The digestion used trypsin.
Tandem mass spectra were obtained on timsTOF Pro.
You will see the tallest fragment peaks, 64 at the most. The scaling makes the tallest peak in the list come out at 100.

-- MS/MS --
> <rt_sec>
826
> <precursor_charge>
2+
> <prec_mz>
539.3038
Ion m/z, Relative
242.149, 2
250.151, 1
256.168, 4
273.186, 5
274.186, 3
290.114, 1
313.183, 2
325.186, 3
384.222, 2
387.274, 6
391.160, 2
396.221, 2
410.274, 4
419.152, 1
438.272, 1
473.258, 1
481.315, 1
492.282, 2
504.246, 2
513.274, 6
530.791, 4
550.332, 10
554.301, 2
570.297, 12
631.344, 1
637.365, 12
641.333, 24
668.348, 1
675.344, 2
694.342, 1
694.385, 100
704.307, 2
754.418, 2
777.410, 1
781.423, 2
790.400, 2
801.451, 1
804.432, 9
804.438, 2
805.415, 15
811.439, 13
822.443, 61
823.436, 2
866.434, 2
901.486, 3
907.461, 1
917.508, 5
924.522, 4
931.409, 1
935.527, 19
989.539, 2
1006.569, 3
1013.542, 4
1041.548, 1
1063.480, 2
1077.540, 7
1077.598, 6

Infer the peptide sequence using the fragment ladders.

The precursor ion (m/z 539.3038, charge 2+) has a neutral mass of 1076.593 Da.

y ions read from the C-terminal end; the starting point is water plus a proton (19.018):
y2 274.186: +255.168 = a gap consistent with R + V
y3 387.274: +113.088 = L/I
y4 550.332: +163.058 = Y
y5 637.365: +87.033 = S
y6 694.385: +57.020 = G
y7 822.443: +128.058 = Q
y8 935.527: +113.084 = L/I
y9 1006.569: +71.042 = A
MH+ minus the last y ion: 71.03 = A

b series, N-terminal end first, starting from the mass of a proton (1.007):
b 256.168: +255.161 = a gap consistent with R + V
b 384.222: +128.054 = Q

So far the sequence reads AALQGSYL[255.168 Da], with masses in place of the unread parts. L is written for L/I.

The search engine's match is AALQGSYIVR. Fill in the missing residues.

- VR: calculated 255.170, observed 255.168
Its calculated mass is 1076.598 Da, and the precursor gives 1076.593.

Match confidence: 99%
Fragment ions:
242.149: int LQ
256.168: b3
274.186: y2
313.183: int ALQ
384.222: b4
387.274: y3
530.791: parent-NH3²⁺
550.332: y4
637.365: y5
694.385: y6
804.438: y7-H2O
805.415: y7-NH3
822.443: y7
917.508: y8-H2O
935.527: y8
989.539: y9-NH3
1006.569: y9
1077.598: parent